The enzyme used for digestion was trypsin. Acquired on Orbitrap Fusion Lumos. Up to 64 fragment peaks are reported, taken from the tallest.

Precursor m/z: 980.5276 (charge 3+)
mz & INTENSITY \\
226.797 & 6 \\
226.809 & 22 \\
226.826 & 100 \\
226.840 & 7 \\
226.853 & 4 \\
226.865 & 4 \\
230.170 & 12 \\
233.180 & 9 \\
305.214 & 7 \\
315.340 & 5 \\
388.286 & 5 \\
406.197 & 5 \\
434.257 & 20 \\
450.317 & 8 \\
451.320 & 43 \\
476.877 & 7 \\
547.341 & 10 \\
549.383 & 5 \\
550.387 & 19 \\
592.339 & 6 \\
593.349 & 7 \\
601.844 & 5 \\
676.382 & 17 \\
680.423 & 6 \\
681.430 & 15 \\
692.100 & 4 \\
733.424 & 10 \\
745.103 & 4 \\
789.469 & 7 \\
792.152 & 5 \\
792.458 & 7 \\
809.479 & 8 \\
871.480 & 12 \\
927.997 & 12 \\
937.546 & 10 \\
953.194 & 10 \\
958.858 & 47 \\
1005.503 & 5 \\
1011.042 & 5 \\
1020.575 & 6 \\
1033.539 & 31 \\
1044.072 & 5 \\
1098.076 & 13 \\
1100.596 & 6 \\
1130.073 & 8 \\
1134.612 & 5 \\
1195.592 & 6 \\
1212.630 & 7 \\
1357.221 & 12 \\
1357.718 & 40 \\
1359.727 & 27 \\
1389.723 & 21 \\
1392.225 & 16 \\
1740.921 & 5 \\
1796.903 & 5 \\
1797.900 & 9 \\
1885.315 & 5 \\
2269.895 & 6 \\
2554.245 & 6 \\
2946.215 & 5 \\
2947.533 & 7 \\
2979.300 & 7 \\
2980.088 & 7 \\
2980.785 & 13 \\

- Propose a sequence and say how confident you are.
  [+304.2071]-EIELEDK[+304.2071]FENM[+15.9949]GAQMVK[+304.2071] - 0.99

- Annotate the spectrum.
  451.32 is y1; 1033.54 is b6; 434.26 is b1; 550.39 is y2; 676.38 is b3; 681.43 is y3; 871.48 is b9(2+); 547.34 is b2; 937.55 is y6; 733.42 is b7(2+); 809.48 is y4; 1130.07 is b14(2+); 789.47 is b4; 792.46 is y4-NH3; 305.21 is tag ion; 1195.59 is b15(2+)

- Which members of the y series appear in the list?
  y1, y2, y3, y4 and y6.